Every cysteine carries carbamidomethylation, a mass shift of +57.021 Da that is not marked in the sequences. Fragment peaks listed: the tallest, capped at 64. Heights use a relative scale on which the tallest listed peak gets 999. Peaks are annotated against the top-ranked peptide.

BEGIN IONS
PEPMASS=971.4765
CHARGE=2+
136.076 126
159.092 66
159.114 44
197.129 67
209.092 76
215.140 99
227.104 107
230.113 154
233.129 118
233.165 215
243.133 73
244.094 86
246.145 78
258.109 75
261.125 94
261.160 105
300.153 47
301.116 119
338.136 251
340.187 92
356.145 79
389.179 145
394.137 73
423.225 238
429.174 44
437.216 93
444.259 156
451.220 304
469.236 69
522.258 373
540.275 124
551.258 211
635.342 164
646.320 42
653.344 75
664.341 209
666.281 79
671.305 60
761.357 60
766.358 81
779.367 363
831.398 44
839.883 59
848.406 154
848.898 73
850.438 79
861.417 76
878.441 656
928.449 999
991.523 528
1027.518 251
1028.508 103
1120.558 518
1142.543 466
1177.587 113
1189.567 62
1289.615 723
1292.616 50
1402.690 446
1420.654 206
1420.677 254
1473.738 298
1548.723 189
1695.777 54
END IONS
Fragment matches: 444.26 (y4); 831.40 (y8); 928.45 (y9); 1027.52 (y10); 1142.54 (y11); 1289.62 (y12); 1402.69 (y13); 1473.74 (y14); 227.10 (b2); 356.15 (b3); 469.24 (b4); 540.28 (b5); 653.34 (b6); 209.09 (b2-18); 338.14 (b3-18); 451.22 (b4-18); 522.26 (b5-18); 635.34 (b6-18); 197.13 (internal VP); 215.14 (internal EI-28); 233.17 (internal LF-28); 243.13 (internal EI); 244.09 (internal GDA); 261.16 (internal LF); 340.19 (internal PEI)
Candidate sequences:
1) EPEIALFDVPNTGDATPR	99%
PTMs: none
Monoisotopic mass: 1940.9480 Da
Explained intensity: 50%
Bond coverage: 10 of 17
Source protein: Guanine nucleotide-exchange factor SEC12 (SMACR_06448, A0A8S8ZIM4)
Residues: 168-185
Species: Sordaria macrospora
Residues whose order the peaks leave open: E1-P2, N11-D14, A15-R18

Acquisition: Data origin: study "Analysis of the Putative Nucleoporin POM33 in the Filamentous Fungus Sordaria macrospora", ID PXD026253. The origin of the sample is Sordaria macrospora. Conditions of this sample: material: mycelium; medium: biomalt maize medium (BMM), liquid; time: 3 days growth; extract: anti-TagRFP-T pulldown, in-gel tryptic digest. Proteolysis: trypsin. The instrument was Q Exactive HF. Peaks come from MaxQuant's processed lists, in which most multiply charged fragments are given as 1+.